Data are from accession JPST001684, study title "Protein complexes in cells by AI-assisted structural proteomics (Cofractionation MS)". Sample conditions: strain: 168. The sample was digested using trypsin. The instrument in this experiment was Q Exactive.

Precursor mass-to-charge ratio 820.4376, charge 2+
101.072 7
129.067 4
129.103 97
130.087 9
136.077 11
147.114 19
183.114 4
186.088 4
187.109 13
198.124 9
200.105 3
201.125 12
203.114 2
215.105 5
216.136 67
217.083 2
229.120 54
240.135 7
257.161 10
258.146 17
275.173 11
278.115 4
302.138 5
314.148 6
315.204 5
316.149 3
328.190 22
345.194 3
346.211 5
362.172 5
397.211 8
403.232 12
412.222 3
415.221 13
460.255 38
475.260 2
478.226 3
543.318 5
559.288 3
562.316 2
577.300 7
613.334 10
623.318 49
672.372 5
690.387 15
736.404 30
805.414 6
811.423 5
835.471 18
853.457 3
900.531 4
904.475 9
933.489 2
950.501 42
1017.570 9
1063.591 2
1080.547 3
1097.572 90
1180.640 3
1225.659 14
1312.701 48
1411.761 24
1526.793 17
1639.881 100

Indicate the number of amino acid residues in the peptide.
Length: 15 residues.

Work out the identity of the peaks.
ion	m/z
y1 +K	147.114
y2 +Q	275.173
y3 +A	346.211
y4 +G	403.232
y5 +G	460.255
y6 +Y	623.318
y7 +I	736.404
y8 +V	835.471
y9 +D	950.501
y10 +F	1097.572
y11 +K	1225.659
y11^2	613.334
y12 +S	1312.701
y13 +V	1411.761
y14 +D	1526.793
b2 +ID	229.120
b3 +V	328.190
b4 +S	415.221
b5 +K	543.318
b6 +F	690.387
b7 +D	805.414
b8 +V	904.475
b9 +I	1017.570
b10 +Y	1180.640
y1-18	129.103
y1-17	130.087
y2-18	257.161
y2-17	258.146
y10-17	1080.547
b4-18	397.211
b6-18	672.372
a2	201.125
precursor	1639.881
GA internal	129.067
GGA internal	186.088
VS internal	187.109
SK-18 internal	198.124
AQ internal	200.105
DV internal	215.105
SK internal	216.136
YGG internal	278.115
DVS internal	302.138
GGAQ internal	314.148
VSK internal	315.204
FDV internal	362.172
FDVI internal	475.260
imm(Q)	101.072
imm(Y)	136.077

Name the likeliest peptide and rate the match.
- IDVSKFDVIYGGAQK (prob. 0.99)

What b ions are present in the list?
b2, b3, b4, b5, b6, b7, b8, b9 and b10.